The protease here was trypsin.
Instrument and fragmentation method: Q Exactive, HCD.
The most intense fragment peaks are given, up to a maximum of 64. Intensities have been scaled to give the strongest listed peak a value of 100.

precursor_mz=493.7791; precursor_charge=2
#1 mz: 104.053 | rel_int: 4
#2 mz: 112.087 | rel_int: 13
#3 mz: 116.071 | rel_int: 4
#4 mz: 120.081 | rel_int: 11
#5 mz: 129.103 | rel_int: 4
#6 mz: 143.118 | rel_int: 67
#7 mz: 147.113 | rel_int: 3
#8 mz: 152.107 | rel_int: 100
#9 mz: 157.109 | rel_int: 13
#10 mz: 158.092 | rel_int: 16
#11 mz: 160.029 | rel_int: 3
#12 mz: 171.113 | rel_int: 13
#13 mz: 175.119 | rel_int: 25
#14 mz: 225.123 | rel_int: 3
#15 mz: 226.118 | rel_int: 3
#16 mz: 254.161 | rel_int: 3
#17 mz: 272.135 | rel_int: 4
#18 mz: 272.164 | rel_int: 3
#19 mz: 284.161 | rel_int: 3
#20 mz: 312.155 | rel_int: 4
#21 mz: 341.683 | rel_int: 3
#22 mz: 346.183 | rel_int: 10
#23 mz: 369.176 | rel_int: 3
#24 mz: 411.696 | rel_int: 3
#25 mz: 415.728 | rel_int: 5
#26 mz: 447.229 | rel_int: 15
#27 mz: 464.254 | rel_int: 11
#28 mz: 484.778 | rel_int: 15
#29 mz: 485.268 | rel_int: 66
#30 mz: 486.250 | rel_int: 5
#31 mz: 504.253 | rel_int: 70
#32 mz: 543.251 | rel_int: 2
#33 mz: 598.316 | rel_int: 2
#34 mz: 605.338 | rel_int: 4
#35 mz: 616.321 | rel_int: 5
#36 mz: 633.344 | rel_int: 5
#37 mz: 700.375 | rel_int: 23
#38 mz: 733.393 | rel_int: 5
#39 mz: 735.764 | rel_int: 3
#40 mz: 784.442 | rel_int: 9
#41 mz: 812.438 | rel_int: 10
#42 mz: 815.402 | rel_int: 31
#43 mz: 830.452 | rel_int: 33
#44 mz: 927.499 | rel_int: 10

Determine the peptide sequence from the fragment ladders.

The uncharged mass of the precursor at m/z 493.7791 (2+) is 985.544 Da.

Reading the y ions from the C-terminus, with water plus a proton (19.018) as the start:
y1 175.119: +156.101 = R
y 605.338: +430.219 = a gap, left open
y 733.393: +128.055 = Q
y 830.452: +97.059 = P
Spacing between the final y ion and MH+: 156.10 = R

In the b series, reading runs from the N-terminus and begins at a proton (1.007):
b2 254.161: +253.154 = a gap (could be P + R, in either order)
b 616.321: +362.160 = a gap, left open
b 812.438: +196.117 = a gap (could be P + V, in either order)
Delta (MH+ - H2O - last b): 156.10 = R

b 616.321 plus y 605.338 differs from the neutral mass plus two protons by 234.10 = a gap (could be A + Y, or F + S, or H + P, in either order)

Partial sequence: RPQ[234.10 Da][196.117 Da]R.

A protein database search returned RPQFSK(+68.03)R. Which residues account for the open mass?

FS weighs 234.100, for the gap of 234.10.
K(+68.03) weighs 196.121, for the gap of 196.117.
The peptide's calculated mass is 985.546 Da.

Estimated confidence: firm, 99%
Labelled peaks: 112.087 R-NH3 immonium | 120.081 F immonium | 157.109 y1-H2O+ | 158.092 y1-NH3+ | 175.119 y1+ | 254.161 b2+ | 415.728 y6++ | 484.778 p-H2O++ | 485.268 p-NH3++ | 598.316 b5-H2O+ | 605.338 y4+ | 616.321 b5+ | 733.393 y5+ | 784.442 a6+ | 812.438 b6+ | 830.452 y6+